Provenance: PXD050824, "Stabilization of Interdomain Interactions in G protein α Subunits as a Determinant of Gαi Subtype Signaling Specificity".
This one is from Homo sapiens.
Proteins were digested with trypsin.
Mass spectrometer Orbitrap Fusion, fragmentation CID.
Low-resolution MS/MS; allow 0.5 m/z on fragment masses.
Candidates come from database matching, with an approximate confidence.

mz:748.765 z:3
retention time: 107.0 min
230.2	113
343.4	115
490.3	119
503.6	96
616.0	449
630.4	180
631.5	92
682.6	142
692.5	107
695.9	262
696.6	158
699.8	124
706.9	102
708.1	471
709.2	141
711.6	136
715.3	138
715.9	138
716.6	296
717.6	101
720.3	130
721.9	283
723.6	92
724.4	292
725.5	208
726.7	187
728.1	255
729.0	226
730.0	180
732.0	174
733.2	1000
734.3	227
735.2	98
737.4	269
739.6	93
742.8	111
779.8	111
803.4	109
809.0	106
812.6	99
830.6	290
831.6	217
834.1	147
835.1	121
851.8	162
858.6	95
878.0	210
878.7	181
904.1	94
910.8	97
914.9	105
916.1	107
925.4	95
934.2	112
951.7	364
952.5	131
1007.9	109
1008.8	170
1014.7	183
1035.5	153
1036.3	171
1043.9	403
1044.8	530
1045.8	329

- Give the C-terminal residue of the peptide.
  That is arginine (R).

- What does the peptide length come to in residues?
  It contains 17 residues.

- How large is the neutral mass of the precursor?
  The value is 2243.273 Da, the product of (m/z − 1.00728) and 3.

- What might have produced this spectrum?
  1. [+229.1629]-LSLSLSPSPQTGK[+229.1629]PSMR, probability 99%

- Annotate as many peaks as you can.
  343.4 is b1, 490.3 is y4, 503.6 is y7++, 616.0 is y9++, 630.4 is b4, 631.5 is b4 iso1, 708.1 is y11++, 812.6 is b6-H2O, 830.6 is b6, 851.8 is y14++, 951.7 is y16++, 1014.7 is b8

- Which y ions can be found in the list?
  y4, y7, y9, y11, y14 and y16.

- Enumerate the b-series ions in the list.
  b1, b4, b6 and b8.

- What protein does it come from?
  Sperm-associated antigen 5 (SPAG5, Q96R06), residues 7 to 23.

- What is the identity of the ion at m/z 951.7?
  The ion y16++ accounts for m/z 951.7: the last 16 residues (SLSLSPSPQTGKPSMR), charge 2+.